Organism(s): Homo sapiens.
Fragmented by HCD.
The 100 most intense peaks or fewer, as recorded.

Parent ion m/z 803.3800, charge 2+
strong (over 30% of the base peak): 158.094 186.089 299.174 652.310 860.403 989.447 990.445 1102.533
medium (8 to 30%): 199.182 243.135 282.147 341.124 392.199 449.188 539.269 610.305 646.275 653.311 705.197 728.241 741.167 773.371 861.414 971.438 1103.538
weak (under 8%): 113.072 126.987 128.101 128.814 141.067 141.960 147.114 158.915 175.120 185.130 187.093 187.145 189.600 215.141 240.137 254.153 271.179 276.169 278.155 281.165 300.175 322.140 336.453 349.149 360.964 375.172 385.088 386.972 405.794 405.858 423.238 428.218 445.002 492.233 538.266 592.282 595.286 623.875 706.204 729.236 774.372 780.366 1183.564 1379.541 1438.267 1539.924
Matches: {"SSKNSLESYAFNMK": "good"}
Mods: none | Monoisotopic mass: 1604.7505 Da | Mass error: -3.1 ppm | Share of listed intensity explained: 56% | Backbone bonds with an ion: 11 of 13
Ions assigned:
147.114	y1
215.141	internal LE-CO
243.135	internal LE
278.155	y2
322.140	internal SYA
375.172	y3-NH3
392.199	y3
539.269	y4
595.286	y10++
610.305	y5
652.310	y11++
773.371	y6
774.372	y6 isotope
860.403	y7
861.414	y7 isotope
971.438	y8-H2O
989.447	y8
990.445	y8 isotope
1102.533	y9
1103.538	y9 isotope